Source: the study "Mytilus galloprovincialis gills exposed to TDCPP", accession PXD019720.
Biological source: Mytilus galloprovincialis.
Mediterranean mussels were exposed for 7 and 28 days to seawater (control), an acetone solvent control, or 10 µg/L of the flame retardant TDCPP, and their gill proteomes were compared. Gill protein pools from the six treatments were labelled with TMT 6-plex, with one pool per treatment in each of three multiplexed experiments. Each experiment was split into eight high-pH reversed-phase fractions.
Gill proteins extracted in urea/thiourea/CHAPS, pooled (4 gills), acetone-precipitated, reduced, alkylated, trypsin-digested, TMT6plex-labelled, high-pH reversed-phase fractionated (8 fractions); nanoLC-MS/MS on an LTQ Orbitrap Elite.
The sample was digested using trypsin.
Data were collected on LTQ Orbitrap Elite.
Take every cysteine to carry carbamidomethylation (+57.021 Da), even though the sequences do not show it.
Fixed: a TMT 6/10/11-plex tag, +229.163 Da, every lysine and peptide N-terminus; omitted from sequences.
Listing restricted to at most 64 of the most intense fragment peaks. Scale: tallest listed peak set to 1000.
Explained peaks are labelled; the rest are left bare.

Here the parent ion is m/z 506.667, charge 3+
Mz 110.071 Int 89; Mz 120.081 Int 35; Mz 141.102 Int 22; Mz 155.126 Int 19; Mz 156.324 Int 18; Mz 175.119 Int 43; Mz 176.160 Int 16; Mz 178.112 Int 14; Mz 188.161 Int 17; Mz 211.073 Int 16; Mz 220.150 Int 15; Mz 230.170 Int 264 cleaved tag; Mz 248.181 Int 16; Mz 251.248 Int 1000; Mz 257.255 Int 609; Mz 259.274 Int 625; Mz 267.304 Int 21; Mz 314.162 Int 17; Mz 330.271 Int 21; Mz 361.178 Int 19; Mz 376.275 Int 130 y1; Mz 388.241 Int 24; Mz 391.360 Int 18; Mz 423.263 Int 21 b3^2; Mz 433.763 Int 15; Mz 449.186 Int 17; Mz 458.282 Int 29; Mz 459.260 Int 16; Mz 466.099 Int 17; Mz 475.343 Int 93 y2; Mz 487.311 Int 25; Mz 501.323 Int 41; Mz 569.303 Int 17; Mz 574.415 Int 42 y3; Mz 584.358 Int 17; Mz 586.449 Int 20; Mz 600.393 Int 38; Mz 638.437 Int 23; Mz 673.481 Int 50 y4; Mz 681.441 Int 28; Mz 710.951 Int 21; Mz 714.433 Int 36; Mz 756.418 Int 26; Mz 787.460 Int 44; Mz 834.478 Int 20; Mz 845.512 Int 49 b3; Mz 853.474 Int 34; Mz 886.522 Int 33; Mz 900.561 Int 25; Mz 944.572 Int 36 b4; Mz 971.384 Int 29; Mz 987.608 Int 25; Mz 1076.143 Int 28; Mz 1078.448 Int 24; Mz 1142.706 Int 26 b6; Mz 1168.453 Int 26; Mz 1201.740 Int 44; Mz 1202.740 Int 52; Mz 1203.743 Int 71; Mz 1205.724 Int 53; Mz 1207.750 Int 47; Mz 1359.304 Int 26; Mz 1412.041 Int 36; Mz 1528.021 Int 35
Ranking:
1. KEEVVVK, probable
Explained intensity: 16%
Cleavages seen: 4 of 6
Taxon: Mytilus galloprovincialis